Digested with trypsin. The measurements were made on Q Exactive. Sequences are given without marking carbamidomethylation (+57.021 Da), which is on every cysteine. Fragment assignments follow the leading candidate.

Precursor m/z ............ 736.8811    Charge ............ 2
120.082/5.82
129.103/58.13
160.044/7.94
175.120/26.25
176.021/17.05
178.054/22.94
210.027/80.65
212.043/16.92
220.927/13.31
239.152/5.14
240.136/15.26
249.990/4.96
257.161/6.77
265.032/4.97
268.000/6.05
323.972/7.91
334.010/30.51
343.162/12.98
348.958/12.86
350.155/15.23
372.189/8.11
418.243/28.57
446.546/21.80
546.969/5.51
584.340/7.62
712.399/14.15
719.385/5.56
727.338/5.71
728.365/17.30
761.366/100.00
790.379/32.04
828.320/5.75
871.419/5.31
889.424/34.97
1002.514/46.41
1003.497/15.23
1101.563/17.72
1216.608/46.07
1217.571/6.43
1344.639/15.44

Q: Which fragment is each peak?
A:
mz,ion
175.12,y1+
418.24,y4+
761.37,y7+
889.42,y8+
1002.51,y9+
1101.56,y10+
1216.61,y11+
1344.64,y12+
257.16,b2+
372.19,b3+
584.34,b5+
712.40,b6+
871.42,y8-H2O+
239.15,b2-H2O+
240.14,b2-NH3+
728.37,precursor-NH3++
343.16,internal QDV

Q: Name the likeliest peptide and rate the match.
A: KQDVLQPMDGSVR, 99%

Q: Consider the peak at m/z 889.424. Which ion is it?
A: m/z 889.424 is assigned as y8+, that is, the last 8 residues (QPMDGSVR), charge 1+.